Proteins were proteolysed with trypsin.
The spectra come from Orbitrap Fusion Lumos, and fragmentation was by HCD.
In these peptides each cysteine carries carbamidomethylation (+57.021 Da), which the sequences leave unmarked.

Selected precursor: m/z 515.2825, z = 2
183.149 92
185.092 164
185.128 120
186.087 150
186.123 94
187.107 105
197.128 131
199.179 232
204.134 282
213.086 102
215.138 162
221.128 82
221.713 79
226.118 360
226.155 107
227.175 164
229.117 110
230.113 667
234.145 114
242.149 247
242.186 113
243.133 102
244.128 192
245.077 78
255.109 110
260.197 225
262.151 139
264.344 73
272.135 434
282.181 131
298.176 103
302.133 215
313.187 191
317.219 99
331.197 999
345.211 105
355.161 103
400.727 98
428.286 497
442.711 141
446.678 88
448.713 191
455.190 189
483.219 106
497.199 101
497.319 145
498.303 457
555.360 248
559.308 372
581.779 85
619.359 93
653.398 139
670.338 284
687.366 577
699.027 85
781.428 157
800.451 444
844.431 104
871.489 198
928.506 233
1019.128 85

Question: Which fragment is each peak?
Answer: y2 (234.145); y3 (331.197); y5 (559.308); y6 (687.366); y7 (800.451); y7^2 (400.727); y8 (871.489); y9 (928.506); b3 (230.113); y3-H2O (313.187); y6-NH3 (670.338); internal GAL (242.149)

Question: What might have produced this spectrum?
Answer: TGALQLDPSK
Match confidence: 0.99

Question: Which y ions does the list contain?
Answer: y2, y3, y5, y6, y7, y8 and y9.

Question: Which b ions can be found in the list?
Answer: b3.

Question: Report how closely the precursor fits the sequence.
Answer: The theoretical m/z is 515.2824, which gives an error of +0.2 ppm.

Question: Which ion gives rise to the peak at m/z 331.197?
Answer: Peak at m/z 331.197, assigned y3: the last 3 residues (PSK), charge 1+.